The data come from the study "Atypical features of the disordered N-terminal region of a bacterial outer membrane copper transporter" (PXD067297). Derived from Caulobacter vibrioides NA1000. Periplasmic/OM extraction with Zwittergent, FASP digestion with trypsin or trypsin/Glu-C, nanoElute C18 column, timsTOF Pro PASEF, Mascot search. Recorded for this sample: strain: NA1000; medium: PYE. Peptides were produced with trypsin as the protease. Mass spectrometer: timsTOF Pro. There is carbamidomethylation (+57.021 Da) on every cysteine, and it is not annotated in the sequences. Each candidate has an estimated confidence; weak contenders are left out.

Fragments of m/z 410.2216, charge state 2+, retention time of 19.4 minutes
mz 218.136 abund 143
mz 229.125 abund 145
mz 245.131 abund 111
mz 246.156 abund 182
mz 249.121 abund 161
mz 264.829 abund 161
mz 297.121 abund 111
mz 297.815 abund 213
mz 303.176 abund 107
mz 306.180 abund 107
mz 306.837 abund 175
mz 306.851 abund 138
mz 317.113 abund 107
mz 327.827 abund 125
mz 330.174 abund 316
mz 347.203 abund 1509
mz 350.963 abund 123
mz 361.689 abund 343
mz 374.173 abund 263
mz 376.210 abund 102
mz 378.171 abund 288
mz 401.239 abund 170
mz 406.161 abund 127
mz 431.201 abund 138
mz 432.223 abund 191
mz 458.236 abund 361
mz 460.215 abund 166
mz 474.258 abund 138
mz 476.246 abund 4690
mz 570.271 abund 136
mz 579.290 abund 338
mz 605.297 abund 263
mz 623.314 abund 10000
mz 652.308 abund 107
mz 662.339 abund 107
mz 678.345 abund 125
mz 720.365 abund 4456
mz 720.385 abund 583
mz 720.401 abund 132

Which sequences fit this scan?
VPFETAR (99%)

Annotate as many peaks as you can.
623.314 (y5), 476.246 (y4), 720.365 (y6), 347.203 (y3), 458.236 (y4-18), 330.174 (y3-17), 374.173 (internal-PFE), 246.156 (y2)

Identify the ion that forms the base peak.
m/z 623.314 is identified as y5, representing the last 5 residues (FETAR), charge 1+.

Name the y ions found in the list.
y2, y3, y4, y5 and y6.